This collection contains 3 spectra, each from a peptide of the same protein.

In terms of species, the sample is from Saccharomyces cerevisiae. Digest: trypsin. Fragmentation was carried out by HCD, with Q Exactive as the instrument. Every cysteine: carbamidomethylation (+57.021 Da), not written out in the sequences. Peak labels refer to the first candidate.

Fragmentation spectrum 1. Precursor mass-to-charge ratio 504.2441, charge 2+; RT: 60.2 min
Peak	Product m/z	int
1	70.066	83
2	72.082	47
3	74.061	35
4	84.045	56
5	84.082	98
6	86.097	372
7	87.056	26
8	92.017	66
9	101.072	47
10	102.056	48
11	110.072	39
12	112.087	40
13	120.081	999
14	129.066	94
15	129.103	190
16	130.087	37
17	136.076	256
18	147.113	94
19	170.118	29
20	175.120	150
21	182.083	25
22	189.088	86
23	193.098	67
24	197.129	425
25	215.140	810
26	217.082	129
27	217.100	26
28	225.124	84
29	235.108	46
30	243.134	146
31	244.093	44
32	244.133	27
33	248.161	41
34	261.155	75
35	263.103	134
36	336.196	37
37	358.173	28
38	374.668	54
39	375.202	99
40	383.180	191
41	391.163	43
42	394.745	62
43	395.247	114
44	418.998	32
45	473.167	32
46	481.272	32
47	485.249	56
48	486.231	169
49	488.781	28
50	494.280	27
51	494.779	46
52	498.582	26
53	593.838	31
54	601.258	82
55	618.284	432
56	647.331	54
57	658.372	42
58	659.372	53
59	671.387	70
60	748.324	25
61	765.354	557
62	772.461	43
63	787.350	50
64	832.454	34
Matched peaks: y1 +K = 147.113; y2 +N = 261.155; y3 +N = 375.202; y5 +DQ = 618.284; y6 +F = 765.354; y6^2 = 383.180; b2 +EI = 243.134; y1-H2O = 129.103; y1-NH3 = 130.087; y2-NH3 = 244.133; y3-NH3 = 358.173; y4-H2O = 485.249; y4-NH3 = 486.231; y5-NH3 = 601.258; y6-NH3 = 748.324; y6-NH3^2 = 374.668; b2-H2O = 225.124; a1 = 102.056; a2 = 215.140; FD-CO internal = 235.108; DQ internal = 244.093; FD internal = 263.103; FDQ internal = 391.163; imm. E-H2O = 84.045; imm. K-NH3 = 84.082; imm. L/I = 86.097; imm. N = 87.056; imm. Q = 101.072; imm. F = 120.081
Matches:
1. EIFDQNNK - 0.99

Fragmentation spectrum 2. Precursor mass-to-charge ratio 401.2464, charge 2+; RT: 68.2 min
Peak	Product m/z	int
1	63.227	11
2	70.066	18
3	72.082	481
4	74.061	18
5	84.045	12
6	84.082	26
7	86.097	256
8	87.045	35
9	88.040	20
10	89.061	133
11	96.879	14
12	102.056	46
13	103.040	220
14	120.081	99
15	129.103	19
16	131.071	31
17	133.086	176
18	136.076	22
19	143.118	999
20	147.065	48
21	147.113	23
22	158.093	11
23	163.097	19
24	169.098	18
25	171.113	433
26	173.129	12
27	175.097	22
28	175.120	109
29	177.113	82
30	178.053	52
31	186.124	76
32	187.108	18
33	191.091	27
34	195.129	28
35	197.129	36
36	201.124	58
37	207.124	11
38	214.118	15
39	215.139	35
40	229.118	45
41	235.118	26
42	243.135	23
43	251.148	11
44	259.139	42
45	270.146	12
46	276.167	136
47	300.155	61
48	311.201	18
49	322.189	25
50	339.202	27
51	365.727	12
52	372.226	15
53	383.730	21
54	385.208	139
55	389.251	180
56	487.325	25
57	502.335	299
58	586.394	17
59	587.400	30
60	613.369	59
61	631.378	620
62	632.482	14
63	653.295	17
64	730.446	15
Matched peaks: y1 +R = 175.120; y2 +T = 276.167; y3 +I = 389.251; y4 +L = 502.335; y5 +E = 631.378; y6 +V = 730.446; y6^2 = 365.727; b2 +AV = 171.113; b3 +E = 300.155; y1-NH3 = 158.093; y2-NH3 = 259.139; y3-NH3 = 372.226; y5-H2O = 613.369; a2 = 143.118; IT-H2O internal = 197.129; VE-CO internal = 201.124; IT internal = 215.139; VE internal = 229.118; EL internal = 243.135; imm. V = 72.082; imm. T = 74.061; imm. E-H2O = 84.045; imm. L/I = 86.097; imm. E = 102.056
Matches:
1. AVELITR - 0.99

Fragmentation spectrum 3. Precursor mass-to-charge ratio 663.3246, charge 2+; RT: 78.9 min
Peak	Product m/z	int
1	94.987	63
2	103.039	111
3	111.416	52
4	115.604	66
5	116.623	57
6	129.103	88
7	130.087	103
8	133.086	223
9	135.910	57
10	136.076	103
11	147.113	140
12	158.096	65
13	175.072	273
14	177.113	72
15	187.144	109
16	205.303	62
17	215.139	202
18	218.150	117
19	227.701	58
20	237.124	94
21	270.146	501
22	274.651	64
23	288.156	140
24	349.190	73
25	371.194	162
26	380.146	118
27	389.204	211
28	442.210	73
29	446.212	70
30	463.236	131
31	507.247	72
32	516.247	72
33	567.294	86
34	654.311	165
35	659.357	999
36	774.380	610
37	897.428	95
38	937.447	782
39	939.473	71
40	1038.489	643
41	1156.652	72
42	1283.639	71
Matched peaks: y1 +K = 147.113; y2 +A = 218.150; y3 +M = 349.190; y4 +N = 463.236; y6 +PV = 659.357; y7 +D = 774.380; y8 +Y = 937.447; y9 +T = 1038.489; b2 +SS = 175.072; b3 +L = 288.156; b4 +T = 389.204; y1-H2O = 129.103; y1-NH3 = 130.087; y4-NH3 = 446.212; y10-H2O^2 = 567.294; b3-H2O = 270.146; b4-H2O = 371.194; LT-CO internal = 187.144; LT internal = 215.139; TYD internal = 380.146; PVNM internal = 442.210; imm. Y = 136.076
Matches:
1. SSLTYDPVNMAK - 0.99

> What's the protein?
Anaphase-promoting complex subunit CDC16 (CDC16, P09798).

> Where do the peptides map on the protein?
AVELITR (282-288), SSLTYDPVNMAK (788-799), EIFDQNNK (806-813).

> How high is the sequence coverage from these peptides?
That is 27 of 840 residues, so 3%.